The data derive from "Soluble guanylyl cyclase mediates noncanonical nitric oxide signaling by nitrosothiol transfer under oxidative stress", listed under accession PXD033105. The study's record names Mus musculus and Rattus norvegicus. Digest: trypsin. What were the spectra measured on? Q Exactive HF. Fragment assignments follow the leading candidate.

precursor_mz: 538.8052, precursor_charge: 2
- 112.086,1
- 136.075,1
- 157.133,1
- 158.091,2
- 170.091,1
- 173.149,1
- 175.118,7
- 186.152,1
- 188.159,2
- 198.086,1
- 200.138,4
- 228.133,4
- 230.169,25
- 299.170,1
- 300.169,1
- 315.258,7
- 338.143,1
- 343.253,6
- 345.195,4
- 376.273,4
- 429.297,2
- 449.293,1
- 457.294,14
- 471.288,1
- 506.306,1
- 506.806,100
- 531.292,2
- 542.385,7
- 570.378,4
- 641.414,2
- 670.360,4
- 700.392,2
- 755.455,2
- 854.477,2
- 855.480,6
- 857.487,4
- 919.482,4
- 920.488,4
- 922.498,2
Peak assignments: y1 at 175.118 | b1 at 343.253 | b2 at 457.294 | b3 at 570.378 | b4 at 641.414 | b5 at 755.455 | y1-17 at 158.091 | y6-64 at 670.360 | a1 at 315.258 | a2 at 429.297 | a3 at 542.385 | prec-64^2 at 506.806 | int NIA at 299.170 | immonium R-17 at 112.086 | whole tag at 230.169
Suggested sequence: [TMT6plex]-INIANM[Oxidation]R (prob. 0.99)
Molecular formula: C42[13C]4H82N13[15N]O13S
Error: -4.9 ppm
Explained intensity: 77%
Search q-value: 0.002
Neutral mass: 1075.596 Da
Stretches of unproven order: none